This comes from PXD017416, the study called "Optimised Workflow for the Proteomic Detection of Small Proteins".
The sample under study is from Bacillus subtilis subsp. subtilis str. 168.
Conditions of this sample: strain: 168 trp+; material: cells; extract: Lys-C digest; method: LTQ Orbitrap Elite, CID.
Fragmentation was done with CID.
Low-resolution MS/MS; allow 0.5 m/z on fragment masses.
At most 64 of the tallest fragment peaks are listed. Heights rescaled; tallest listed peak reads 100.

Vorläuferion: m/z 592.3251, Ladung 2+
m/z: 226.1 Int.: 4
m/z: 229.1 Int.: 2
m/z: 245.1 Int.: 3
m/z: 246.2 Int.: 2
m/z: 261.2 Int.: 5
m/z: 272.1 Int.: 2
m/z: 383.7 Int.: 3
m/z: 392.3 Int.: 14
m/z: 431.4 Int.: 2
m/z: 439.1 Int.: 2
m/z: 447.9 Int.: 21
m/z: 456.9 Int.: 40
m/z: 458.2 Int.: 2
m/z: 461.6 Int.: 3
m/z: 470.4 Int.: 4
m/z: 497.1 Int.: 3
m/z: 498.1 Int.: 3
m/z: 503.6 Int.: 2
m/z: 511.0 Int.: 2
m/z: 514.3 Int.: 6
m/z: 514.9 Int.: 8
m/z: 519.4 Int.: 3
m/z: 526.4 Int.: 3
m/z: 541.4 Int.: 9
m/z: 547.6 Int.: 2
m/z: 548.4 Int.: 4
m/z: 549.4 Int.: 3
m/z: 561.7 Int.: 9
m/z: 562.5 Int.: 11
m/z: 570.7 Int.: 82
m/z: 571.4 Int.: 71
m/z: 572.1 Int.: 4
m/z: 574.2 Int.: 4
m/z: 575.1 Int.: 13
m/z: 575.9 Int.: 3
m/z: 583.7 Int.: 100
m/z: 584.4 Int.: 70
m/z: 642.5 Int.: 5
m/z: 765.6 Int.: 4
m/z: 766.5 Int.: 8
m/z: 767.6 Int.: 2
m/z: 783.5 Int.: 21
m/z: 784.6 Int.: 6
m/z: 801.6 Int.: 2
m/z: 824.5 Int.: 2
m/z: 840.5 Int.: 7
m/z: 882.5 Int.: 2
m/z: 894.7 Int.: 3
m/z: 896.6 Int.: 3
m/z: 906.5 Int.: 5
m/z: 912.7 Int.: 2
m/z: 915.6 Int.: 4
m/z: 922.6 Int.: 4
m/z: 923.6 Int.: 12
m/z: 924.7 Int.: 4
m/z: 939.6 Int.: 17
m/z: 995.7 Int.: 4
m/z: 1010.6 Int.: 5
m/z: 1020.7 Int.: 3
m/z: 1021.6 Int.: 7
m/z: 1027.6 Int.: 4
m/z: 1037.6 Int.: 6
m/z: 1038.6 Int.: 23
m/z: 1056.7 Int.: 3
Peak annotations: y2 (261.2); y4 (431.4); y7 (783.5); y7^2 (392.3); y8 (912.7); y8^2 (456.9); y9 (1027.6); b2 (272.1); b7 (824.5); b8 (923.6); b9 (1037.6); y7-NH3 (766.5); y8-H2O^2 (447.9); y9-NH3 (1010.6); b8-NH3 (906.5); b9-NH3 (1020.7); a4 (470.4); prec-H2O^2 (583.7); y7-NH3 iso1 (767.6); y7 iso1 (784.6); b8 iso1 (924.7)
Best candidate: [Carbamyl]-LDEPVRAVNK
Confidence: probable
Other contenders: nothing close
PTMs: carbamylation on the N-terminus
From protein: Probable glycine dehydrogenase (decarboxylating) subunit 1 (gcvPA, P54376)
Protein positions: 390-399
Precursor neutral mass: 1182.636 Da